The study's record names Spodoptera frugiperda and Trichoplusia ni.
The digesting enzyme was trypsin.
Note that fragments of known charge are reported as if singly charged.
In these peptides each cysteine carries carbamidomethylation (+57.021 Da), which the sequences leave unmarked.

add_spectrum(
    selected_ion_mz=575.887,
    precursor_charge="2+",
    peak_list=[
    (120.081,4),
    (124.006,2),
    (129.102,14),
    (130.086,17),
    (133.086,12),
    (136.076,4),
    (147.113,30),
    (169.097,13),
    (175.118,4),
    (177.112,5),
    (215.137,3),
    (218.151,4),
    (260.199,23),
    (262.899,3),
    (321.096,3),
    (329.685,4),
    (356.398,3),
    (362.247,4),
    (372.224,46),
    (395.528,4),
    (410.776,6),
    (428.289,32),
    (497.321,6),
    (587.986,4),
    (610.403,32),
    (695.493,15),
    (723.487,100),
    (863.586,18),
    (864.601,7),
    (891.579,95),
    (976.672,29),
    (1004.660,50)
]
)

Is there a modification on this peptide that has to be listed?
Negative.

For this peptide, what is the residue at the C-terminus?
Lysine, i.e. K.

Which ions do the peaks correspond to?
y1 147.113
y2 260.199
y4 428.289
b4 497.321
b5 610.403
b6 723.487
b6(2+) 362.247
b7(2+) 410.776
b8 891.579
b9 1004.660
y1-H2O 129.102
y1-NH3 130.086
y8-NH3 863.586
a6 695.493
a9 976.672
int(PA) 169.097

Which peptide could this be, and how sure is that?
RNLLILPALK
Assignment confidence: confident

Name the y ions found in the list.
y1, y2 and y4.